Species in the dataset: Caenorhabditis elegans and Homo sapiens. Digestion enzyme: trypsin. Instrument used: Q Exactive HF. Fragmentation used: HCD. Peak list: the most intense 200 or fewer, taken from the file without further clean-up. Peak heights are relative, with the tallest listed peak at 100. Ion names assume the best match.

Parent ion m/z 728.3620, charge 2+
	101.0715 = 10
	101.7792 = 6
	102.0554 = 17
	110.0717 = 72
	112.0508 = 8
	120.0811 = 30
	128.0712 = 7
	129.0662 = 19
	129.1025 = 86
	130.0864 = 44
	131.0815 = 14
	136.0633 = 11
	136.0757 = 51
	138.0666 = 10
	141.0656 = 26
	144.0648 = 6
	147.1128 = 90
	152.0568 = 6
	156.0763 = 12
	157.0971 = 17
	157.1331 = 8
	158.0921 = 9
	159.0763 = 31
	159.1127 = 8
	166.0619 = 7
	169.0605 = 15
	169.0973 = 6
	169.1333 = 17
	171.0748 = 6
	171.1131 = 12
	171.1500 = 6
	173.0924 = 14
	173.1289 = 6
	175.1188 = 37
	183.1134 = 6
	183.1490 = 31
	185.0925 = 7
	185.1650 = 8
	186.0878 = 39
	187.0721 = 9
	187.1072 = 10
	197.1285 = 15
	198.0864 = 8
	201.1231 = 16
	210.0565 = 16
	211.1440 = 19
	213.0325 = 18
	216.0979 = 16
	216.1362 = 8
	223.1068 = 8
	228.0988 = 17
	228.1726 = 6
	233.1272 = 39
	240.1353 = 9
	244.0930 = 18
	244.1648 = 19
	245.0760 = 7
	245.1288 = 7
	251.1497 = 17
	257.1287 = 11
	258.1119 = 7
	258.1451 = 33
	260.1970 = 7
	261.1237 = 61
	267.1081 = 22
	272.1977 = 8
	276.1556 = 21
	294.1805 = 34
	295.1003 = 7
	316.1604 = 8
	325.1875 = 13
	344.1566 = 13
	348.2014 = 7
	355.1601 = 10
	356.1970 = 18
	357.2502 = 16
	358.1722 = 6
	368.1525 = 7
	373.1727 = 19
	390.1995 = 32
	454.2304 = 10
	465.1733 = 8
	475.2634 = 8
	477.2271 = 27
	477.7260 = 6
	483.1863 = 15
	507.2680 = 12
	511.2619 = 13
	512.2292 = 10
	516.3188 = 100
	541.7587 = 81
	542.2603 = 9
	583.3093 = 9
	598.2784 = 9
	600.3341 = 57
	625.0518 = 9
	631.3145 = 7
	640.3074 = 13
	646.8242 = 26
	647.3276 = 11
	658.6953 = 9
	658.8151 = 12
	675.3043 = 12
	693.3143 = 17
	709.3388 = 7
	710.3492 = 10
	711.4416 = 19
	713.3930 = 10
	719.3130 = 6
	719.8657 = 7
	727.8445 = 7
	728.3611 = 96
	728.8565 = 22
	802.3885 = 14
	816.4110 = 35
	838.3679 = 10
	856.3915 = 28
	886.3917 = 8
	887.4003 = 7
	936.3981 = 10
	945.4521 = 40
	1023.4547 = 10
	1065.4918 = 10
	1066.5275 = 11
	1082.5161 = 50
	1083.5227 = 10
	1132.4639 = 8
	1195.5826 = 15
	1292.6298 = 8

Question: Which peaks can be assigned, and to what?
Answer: 147.1128 -> y1, 276.1556 -> y2, 390.1995 -> y3, 600.3341 -> y5, 816.4110 -> y7, 945.4521 -> y8, 1082.5161 -> y9, 541.7587 -> y9++, 1195.5826 -> y10, 1292.6298 -> y11, 646.8242 -> y11++, 261.1237 -> b2, 511.2619 -> b4, 640.3074 -> b5, 856.3915 -> b7, 477.2271 -> b8++, 1066.5275 -> b9, 129.1025 -> y1-H2O, 130.0864 -> y1-NH3, 258.1451 -> y2-H2O, 373.1727 -> y3-NH3, 583.3093 -> y5-NH3, 1065.4918 -> y9-NH3, 356.1970 -> b3-H2O, 709.3388 -> b6-H2O, 838.3679 -> b7-H2O, 233.1272 -> a2, 728.3611 -> p++, 183.1490 -> internal PI-CO, 211.1440 -> internal PI, 216.0979 -> internal NE-CO, 244.0930 -> internal NE, 251.1497 -> internal IH, 267.1081 -> internal HE, 325.1875 -> internal PLN, 348.2014 -> internal PIH, 454.2304 -> internal EPLN, 483.1863 -> internal HESE, 102.0554 -> immonium E, 110.0717 -> immonium H, 136.0757 -> immonium Y, 477.7260 -> b8++ isotope, 542.2603 -> y9++ isotope, 647.3276 -> y11++ isotope, 728.8565 -> p++ isotope, 1083.5227 -> y9 isotope

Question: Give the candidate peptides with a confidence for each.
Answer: YPIHESEPLNEK (confidence 99%)

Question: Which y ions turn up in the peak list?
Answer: y1, y2, y3, y5, y7, y8, y9, y10 and y11.